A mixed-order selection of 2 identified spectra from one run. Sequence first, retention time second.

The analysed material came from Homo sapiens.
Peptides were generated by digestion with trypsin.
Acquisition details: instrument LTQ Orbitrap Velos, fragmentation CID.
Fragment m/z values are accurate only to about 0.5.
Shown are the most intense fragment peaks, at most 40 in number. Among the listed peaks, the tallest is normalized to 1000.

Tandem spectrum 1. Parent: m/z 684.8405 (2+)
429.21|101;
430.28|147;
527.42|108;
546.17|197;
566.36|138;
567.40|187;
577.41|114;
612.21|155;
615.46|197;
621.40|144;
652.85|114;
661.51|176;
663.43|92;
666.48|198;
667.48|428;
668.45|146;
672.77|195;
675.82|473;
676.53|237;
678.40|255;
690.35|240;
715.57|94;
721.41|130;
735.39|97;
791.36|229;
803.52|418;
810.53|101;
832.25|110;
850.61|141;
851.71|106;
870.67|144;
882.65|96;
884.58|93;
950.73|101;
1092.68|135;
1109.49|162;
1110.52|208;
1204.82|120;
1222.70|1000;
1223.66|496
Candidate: M[+15.9949]AVTFIGNSTAIQ, probability 0.99
Ions assigned: 566.36 -> b5 | 661.51 -> b6-H2O | 675.82 -> precursor-H2O++ | 690.35 -> y7 | 803.52 -> y8 | 850.61 -> b8 | 1092.68 -> b11-NH3 | 1109.49 -> b11 | 1222.70 -> b12 | 1223.66 -> b12 iso1
Retention time: 52.0 min

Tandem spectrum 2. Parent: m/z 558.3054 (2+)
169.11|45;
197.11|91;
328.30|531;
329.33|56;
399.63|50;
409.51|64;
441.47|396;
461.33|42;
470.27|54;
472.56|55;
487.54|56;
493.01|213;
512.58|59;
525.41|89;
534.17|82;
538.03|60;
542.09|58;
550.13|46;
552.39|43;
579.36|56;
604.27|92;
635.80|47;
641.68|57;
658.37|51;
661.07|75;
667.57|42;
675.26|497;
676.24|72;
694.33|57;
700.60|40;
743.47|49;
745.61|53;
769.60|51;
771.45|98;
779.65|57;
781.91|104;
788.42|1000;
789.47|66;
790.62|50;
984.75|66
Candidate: AFQEQALPVL, probability 0.99
Ions assigned: 328.30 -> y3 | 441.47 -> y4 | 512.58 -> y5 | 604.27 -> b5 | 658.37 -> b6-NH3 | 675.26 -> b6 | 676.24 -> b6 iso1 | 769.60 -> y7 | 771.45 -> b7-NH3 | 788.42 -> b7 | 789.47 -> b7 iso1 | 984.75 -> b9
Retention time: 62.5 min